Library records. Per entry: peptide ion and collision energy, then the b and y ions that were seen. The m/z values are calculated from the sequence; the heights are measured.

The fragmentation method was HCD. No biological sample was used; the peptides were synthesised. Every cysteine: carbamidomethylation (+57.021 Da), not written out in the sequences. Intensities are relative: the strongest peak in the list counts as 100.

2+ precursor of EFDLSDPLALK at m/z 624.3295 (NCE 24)
  971.541, 49 <y9>
  856.514, 21 <y8>
  743.430, 100 <y7>
  656.398, 27 <y6>
  541.371, 41 <y5>
  428.761, 5 <y8^2+>
  392.145, 15 <b3>
  331.234, 7 <y3>
  277.118, 12 <b2>
  260.197, 10 <y2>
  147.113, 12 <y1>

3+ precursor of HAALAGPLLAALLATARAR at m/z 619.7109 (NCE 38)
  1393.864, 4 <y14>
  1336.842, 4 <y13>
  1126.705, 8 <y11>
  1013.621, 16 <y10>
  942.584, 14 <y9>
  871.547, 8 <y8>
  860.533, 64 <y18^2+>
  825.015, 100 <y17^2+>
  789.496, 33 <y16^2+>
  758.463, 6 <y7>
  732.954, 50 <y15^2+>
  731.420, 11 <b8>
  697.436, 39 <y14^2+>
  668.925, 19 <y13^2+>
  645.379, 12 <y6>
  574.342, 4 <y5>
  563.856, 3 <y11^2+>
  521.283, 8 <b6>
  507.314, 7 <y10^2+>
  471.796, 3 <y9^2+>
  464.262, 5 <b5>
  436.277, 4 <y8^2+>
  422.756, 10 <b9^2+>
  393.224, 14 <b4>
  366.214, 7 <b8^2+>
  309.672, 4 <b7^2+>
  280.140, 22 <b3>
  209.103, 68 <b2>
  175.119, 15 <y1>

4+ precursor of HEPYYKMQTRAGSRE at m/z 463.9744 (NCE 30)
  818.383, 1 <b6>
  745.364, 10 <y12^2+>
  690.288, 9 <b5>
  663.833, 33 <y11^2+>
  582.301, 55 <y10^2+>
  572.611, 2 <y14^3+>
  529.596, 32 <y13^3+>
  527.225, 26 <b4>
  519.252, 20 <y5>
  518.254, 100 <y9^2+>
  497.245, 2 <y12^3+>
  452.733, 27 <y8^2+>
  448.215, 2 <y4>
  442.891, 5 <y11^3+>
  388.704, 6 <y7^2+>
  388.536, 5 <y10^3+>
  364.162, 3 <b3>
  345.838, 2 <y9^3+>
  267.109, 41 <b2>
  260.130, 1 <y5^2+>

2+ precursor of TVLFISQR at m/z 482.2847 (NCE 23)
  763.446, 100 <y6>
  650.362, 51 <y5>
  574.360, 2 <b5>
  503.294, 33 <y4>
  461.276, 6 <b4>
  390.210, 17 <y3>
  382.227, 19 <y6^2+>
  325.685, 1 <y5^2+>
  314.207, 19 <b3>
  303.178, 4 <y2>
  201.123, 53 <b2>
  175.119, 7 <y1>

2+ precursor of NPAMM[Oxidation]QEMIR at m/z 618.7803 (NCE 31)
  1122.510, 2 <y9>
  1025.458, 32 <y8>
  954.421, 83 <y7>
  823.380, 48 <y6>
  676.345, 50 <y5>
  561.759, 100 <y9^2+>
  548.286, 18 <y4>
  513.232, 3 <y8^2+>
  477.714, 6 <y7^2+>
  419.243, 18 <y3>
  414.181, 5 <b4>
  412.194, 9 <y6^2+>
  288.203, 11 <y2>
  283.140, 34 <b3>
  212.103, 57 <b2>
  175.119, 24 <y1>

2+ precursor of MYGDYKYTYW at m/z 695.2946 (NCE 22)
  1258.542, 25 <y9>
  1185.492, 66 <b9>
  1095.478, 100 <y8>
  1038.457, 7 <y7>
  1022.429, 29 <b8>
  923.430, 15 <y6>
  921.381, 6 <b7>
  760.366, 9 <y5>
  758.318, 3 <b6>
  630.223, 2 <b5>
  629.774, 11 <y9^2+>
  593.250, 4 <b9^2+>
  511.718, 2 <b8^2+>
  467.159, 9 <b4>
  368.160, 23 <y2>
  352.133, 6 <b3>
  295.111, 41 <b2>
  205.097, 62 <y1>

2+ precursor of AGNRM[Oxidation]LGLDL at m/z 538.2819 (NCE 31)
  1004.519, 2 <y9>
  947.498, 3 <y8>
  944.462, 59 <b9>
  833.455, 2 <y7>
  829.435, 91 <b8>
  716.351, 88 <b7>
  659.329, 49 <b6>
  546.245, 22 <b5>
  472.735, 31 <b9^2+>
  417.234, 3 <y4>
  415.221, 8 <b8^2+>
  399.210, 15 <b4>
  360.213, 2 <y3>
  358.679, 23 <b7^2+>
  330.168, 5 <b6^2+>
  273.626, 3 <b5^2+>
  247.129, 100 <y2>
  243.109, 2 <b3>
  132.102, 45 <y1>
  129.066, 6 <b2>

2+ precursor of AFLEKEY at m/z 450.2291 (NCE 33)
  828.414, 6 <y6>
  718.377, 6 <b6>
  681.345, 61 <y5>
  589.334, 3 <b5>
  568.261, 56 <y4>
  461.239, 2 <b4>
  439.219, 100 <y3>
  414.711, 4 <y6^2+>
  341.176, 7 <y5^2+>
  332.197, 5 <b3>
  311.124, 7 <y2>
  219.113, 68 <b2>
  182.081, 38 <y1>

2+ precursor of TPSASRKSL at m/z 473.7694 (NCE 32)
  845.484, 15 <y8>
  815.437, 1 <b8>
  748.431, 89 <y7>
  728.405, 2 <b7>
  661.399, 25 <y6>
  600.310, 2 <b6>
  590.362, 14 <y5>
  503.330, 2 <y4>
  423.246, 100 <y8^2+>
  408.222, 6 <b8^2+>
  374.719, 14 <y7^2+>
  364.706, 1 <b7^2+>
  347.229, 2 <y3>
  331.203, 1 <y6^2+>
  295.685, 1 <y5^2+>
  286.140, 3 <b3>
  219.134, 3 <y2>
  199.108, 14 <b2>
  132.102, 1 <y1>

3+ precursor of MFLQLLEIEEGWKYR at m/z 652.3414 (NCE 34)
  1435.758, 17 <y11>
  1322.674, 57 <y10>
  1209.590, 60 <y9>
  1080.547, 77 <y8>
  967.463, 100 <y7>
  838.954, 32 <y13^2+>
  838.421, 51 <y6>
  718.383, 38 <y11^2+>
  709.378, 68 <y5>
  661.841, 36 <y10^2+>
  605.299, 26 <y9^2+>
  540.777, 30 <y8^2+>
  466.277, 30 <y3>
  392.200, 21 <b3>
  279.116, 89 <b2>
  175.119, 55 <y1>

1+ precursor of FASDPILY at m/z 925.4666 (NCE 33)
  744.393, 40 <b7>
  631.309, 83 <b6>
  518.225, 66 <b5>
  505.302, 75 <y4>
  421.172, 100 <b4>
  306.145, 13 <b3>
  295.165, 62 <y2>
  219.113, 61 <b2>
  182.081, 9 <y1>

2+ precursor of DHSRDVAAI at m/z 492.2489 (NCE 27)
  852.396, 48 <b8>
  781.359, 54 <b7>
  731.405, 33 <y7>
  710.322, 16 <b6>
  644.373, 3 <y6>
  611.253, 7 <b5>
  496.226, 2 <b4>
  434.735, 11 <y8^2+>
  426.702, 88 <b8^2+>
  391.183, 100 <b7^2+>
  355.664, 32 <b6^2+>
  340.125, 1 <b3>
  306.130, 16 <b5^2+>
  274.176, 2 <y3>
  253.093, 24 <b2>
  203.139, 29 <y2>
  132.102, 31 <y1>

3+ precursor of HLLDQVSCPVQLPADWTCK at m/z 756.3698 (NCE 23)
  1390.715, 8 <b12>
  1314.651, 9 <y11>
  1277.631, 8 <b11>
  1217.598, 2 <y10>
  1149.572, 10 <b10>
  1118.530, 22 <y9>
  990.471, 24 <y8>
  953.451, 48 <b8>
  877.387, 100 <y7>
  793.420, 10 <b7>
  781.361, 3 <y13^2+>
  780.334, 3 <y6>
  737.844, 6 <y12^2+>
  709.297, 3 <y5>
  706.388, 17 <b6>
  695.861, 38 <b12^2+>
  657.829, 24 <y11^2+>
  639.319, 21 <b11^2+>
  607.320, 7 <b5>
  594.270, 4 <y4>
  575.290, 17 <b10^2+>
  559.769, 5 <y9^2+>
  525.755, 8 <b9^2+>
  495.739, 8 <y8^2+>
  477.229, 3 <b8^2+>
  439.197, 33 <y7^2+>
  408.191, 4 <y3>
  397.214, 3 <b7^2+>
  353.698, 7 <b6^2+>
  307.143, 2 <y2>
  251.150, 2 <b2>